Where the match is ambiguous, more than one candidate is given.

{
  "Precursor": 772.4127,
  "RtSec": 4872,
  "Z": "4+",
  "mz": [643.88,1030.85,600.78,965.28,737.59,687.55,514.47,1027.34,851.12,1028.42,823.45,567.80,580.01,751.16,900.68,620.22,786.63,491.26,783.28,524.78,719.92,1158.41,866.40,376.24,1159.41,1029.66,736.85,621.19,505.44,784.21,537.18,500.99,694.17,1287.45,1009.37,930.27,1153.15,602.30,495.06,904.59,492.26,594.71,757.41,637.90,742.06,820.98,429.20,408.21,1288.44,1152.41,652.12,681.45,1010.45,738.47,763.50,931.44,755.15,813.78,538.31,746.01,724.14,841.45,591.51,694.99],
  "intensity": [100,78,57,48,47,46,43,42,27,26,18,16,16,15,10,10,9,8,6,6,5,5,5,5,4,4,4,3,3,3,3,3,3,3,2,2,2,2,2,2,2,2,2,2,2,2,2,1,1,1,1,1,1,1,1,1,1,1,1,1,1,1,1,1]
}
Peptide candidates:
1. [TMT6plex]-NK[TMT6plex]LEGAGSATIAEVEMPFYEDK[TMT6plex] (99%)
Monoisotopic mass: 3085.6250 Da
Intensity explained: 65%
Backbone bonds with an ion: 13 of 21
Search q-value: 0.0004
Source protein: Microtubule-associated protein 2 (Map2, P20357)
Species: Mus musculus
Order taken from the database: N1-G5, A6-A9, T10-I11
Explained peaks:
y1	376.24
y2	491.26
y2 M+1	492.26
b5(2+)	500.99
y6(2+)	514.47
y7(2+)	580.01
y3-18	602.30
y3	620.22
y3 M+1	621.19
b9(2+)	643.88
b11(2+)	751.16
y4	783.28
y4 M+1	784.21
b12(2+)	786.63
b13(2+)	851.12
b14(2+) or y13(2+)	900.68
y5	930.27
y5 M+1	931.44
b15(2+)	965.28
y6-18	1009.37
y6-18 M+1	1010.45
y6	1027.34
y6 M+1	1028.42
b16(2+)	1030.85
y7	1158.41
y7 M+1	1159.41
y8	1287.45
y8 M+1	1288.44

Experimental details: Sample species: Mus musculus. The enzyme used for digestion was trypsin. Precursor fragmentation: CID. Fragment m/z values are accurate only to about 0.5.